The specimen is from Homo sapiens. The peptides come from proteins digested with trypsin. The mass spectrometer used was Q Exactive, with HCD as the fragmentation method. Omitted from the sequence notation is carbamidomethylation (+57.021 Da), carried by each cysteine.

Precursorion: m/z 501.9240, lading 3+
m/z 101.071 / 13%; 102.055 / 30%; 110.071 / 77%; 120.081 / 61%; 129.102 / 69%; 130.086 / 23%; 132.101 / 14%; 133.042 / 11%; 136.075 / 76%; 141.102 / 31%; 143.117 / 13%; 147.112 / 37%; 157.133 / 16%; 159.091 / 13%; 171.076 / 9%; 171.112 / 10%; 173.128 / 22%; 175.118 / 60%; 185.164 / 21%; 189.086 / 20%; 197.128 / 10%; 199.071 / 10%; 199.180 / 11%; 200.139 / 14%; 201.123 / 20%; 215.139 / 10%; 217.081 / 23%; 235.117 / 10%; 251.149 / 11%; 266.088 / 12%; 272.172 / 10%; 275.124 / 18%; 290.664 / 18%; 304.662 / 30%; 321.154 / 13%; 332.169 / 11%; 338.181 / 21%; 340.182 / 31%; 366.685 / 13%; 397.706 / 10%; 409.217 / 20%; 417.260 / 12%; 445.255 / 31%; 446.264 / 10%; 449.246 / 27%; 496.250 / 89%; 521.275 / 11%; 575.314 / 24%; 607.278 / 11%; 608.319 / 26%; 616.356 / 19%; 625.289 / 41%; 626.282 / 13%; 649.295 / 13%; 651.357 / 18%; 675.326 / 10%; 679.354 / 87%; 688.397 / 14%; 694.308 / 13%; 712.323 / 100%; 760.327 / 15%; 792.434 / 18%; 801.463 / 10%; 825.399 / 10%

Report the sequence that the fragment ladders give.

Precursor m/z = 501.9240, charge = 3+, neutral mass = 1502.750 Da.

y series, read from the C-terminus, starting from water plus a proton (19.018):
y1 175.118: +156.100 = R
y2 338.181: +163.063 = Y
y3 409.217: +71.036 = A
y4 496.250: +87.033 = S
y5 625.289: +129.039 = E
y6 712.323: +87.034 = S
y7 825.399: +113.076 = L/I
Last y ion to MH+: 678.36 = a gap of unknown composition

Here is the b series, read from the N-terminus and starting from a proton (1.007):
b 332.169: +331.162 = a gap of unknown composition
b 445.255: +113.086 = L/I
b 608.319: +163.064 = Y
b 679.354: +71.035 = A
b 792.434: +113.080 = L/I

Partial sequence: [331.162]LYALSESAYR. Any L could be I.

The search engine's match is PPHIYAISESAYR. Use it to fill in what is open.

- PPH: calculated 331.164, observed 331.162
Whole peptide: calculated 1502.752 Da, measured 1502.750.

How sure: 99%
Peak assignments:
| m/z | ion |
|---|---|
| 712.323 | y6 |
| 496.250 | y4 |
| 679.354 | b6 |
| 110.071 | H immonium |
| 136.075 | Y immonium |
| 175.118 | y1 |
| 625.289 | y5 |
| 340.182 | b6^2 |
| 445.255 | b4 |
| 102.055 | E immonium |
| 304.662 | b5^2 |
| 608.319 | b5 |
| 217.081 | int SE |
| 173.128 | int IS-CO |
| 338.181 | y2 |
| 409.217 | y3 |
| 189.086 | int SE-CO |
| 201.123 | int IS |
| 651.357 | a6 |
| 792.434 | b7 |
| 321.154 | y2-NH3 |
| 694.308 | y6-H2O |
| 417.260 | a4 |
| 607.278 | y5-H2O |
| 251.149 | int HI |
| 332.169 | b3 |
| 235.117 | int PH |
| 199.071 | int SE-H2O |
| 825.399 | y7 |